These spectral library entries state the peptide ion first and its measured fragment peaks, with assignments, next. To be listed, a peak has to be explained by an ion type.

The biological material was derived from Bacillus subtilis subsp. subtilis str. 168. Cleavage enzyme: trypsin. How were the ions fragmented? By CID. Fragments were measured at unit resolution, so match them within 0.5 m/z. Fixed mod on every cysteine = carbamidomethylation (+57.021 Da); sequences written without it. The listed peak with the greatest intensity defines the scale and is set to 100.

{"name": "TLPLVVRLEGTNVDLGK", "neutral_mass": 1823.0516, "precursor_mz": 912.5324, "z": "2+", "peaks": [[317.29,10,"y3"],[623.47,19,"b6"],[647.56,11,"b12++"],[779.74,9,"b7"],[803.48,18,"y8"],[804.54,7,"y8 isotope"],[805.71,100,"y15++"],[903.75,15,"precursor-H2O++"],[1021.72,19,"b9"],[1022.86,8,"b9 isotope"],[1179.82,7,"b11"],[1293.95,14,"b12"],[1294.94,7,"b12 isotope"],[1392.97,8,"b13"],[1508.02,28,"b14"],[1508.94,26,"b14 isotope"],[1621.12,10,"b15"],[1622.02,9,"b15 isotope"]]}
Reliability: 99%

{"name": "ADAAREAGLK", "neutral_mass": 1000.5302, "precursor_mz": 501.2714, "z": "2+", "peaks": [[258.15,1,"b3"],[317.27,2,"y3"],[388.19,13,"y4"],[389.29,2,"y4 isotope"],[408.40,100,"y8++"],[465.71,3,"y9++"],[485.27,2,"b5"],[614.32,10,"b6"],[615.40,2,"b6 isotope"],[673.33,3,"y6"],[685.35,4,"b7"],[686.39,2,"b7 isotope"],[742.41,7,"b8"],[743.40,2,"b8 isotope"],[815.50,2,"y8"],[827.55,4,"a9"],[855.48,22,"b9"],[856.50,10,"b9 isotope"]]}
Reliability: 99%

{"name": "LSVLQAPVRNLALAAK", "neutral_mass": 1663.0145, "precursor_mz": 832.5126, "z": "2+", "peaks": [[402.20,11,"y4"],[587.36,28,"b11-H2O++"],[632.05,15,"b12++"],[682.37,28,"y7-H2O"],[683.34,16,"y7-H2O isotope"],[700.30,100,"y7"],[732.70,10,"y14++"],[1052.72,29,"y10"],[1053.73,17,"y10 isotope"],[1123.72,21,"y11"],[1124.77,11,"y11 isotope"],[1262.79,20,"b12"],[1375.92,17,"b13"],[1377.00,13,"b13 isotope"],[1518.02,13,"b15"]]}
Reliability: 99%